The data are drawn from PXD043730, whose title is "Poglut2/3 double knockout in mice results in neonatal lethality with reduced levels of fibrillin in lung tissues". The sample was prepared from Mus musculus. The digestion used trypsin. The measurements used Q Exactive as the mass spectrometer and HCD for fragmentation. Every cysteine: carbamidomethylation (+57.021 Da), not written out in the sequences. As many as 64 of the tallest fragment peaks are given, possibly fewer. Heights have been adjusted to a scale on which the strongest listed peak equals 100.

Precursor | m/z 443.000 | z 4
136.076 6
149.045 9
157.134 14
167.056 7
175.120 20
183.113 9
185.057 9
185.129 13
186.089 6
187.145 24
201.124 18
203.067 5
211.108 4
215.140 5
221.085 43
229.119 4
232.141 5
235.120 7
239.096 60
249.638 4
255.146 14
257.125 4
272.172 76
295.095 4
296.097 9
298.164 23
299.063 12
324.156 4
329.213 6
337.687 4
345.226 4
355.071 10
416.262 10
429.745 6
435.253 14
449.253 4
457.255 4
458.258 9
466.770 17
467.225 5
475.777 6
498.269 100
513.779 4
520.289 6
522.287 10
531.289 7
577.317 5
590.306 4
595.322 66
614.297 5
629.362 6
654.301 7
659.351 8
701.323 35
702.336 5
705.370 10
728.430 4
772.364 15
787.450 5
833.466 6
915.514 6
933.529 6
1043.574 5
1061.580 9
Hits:
- EVKPHTLAGQLPPEPR | 90%
Mods: none
Molecular formula: C79H129N23O23
Explained intensity: 56%
Bonds covered: 6 of 15
Order taken from the database: E1-V2, K3-Q10, P13-E14
Annotation:
mz,ion
157.134,internal-LA-CO
175.120,y1
185.129,internal-LA
186.089,internal-GQ
187.145,internal-TL-CO
201.124,a2
211.108,b2-H2O
215.140,internal-TL
229.119,b2
235.120,internal-PH
249.638,y4 2+
255.146,y2-NH3
257.125,internal-AGQ
272.172,y2
298.164,y5 2+
324.156,internal-PPE
337.687,b6-H2O 2+
429.745,b8-H2O 2+
449.253,internal-PHTL
458.258,b9-H2O 2+
498.269,y4
520.289,internal-PHTLA
522.287,b10-H2O 2+
531.289,b10 2+
595.322,y5
787.450,b7-H2O
915.514,b9-H2O
1043.574,b10-H2O
1061.580,b10